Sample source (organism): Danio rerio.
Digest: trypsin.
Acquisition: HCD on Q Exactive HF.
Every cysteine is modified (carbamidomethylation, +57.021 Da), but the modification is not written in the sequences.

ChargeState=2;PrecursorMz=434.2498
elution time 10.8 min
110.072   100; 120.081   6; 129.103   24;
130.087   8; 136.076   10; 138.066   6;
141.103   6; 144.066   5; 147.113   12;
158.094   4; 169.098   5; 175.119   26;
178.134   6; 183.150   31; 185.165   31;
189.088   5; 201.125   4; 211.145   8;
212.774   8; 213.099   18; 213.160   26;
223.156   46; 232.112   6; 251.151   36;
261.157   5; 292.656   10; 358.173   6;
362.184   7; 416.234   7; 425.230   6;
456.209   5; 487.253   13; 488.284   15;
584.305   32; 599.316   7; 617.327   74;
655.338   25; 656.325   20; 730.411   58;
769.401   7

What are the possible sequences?
VLAPPENK
P(correct): 0.99

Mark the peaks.
584.305 y5, 185.165 a2, 213.160 b2, 655.338 y6, 129.103 y1-H2O, 487.253 y4, 147.113 y1, 292.656 y5 2+, 130.087 y1-NH3, 261.157 y2

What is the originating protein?
Ig mu chain C region membrane-bound form isoform X1 (ighd, A0AC58J2Q5), residues 474 to 481.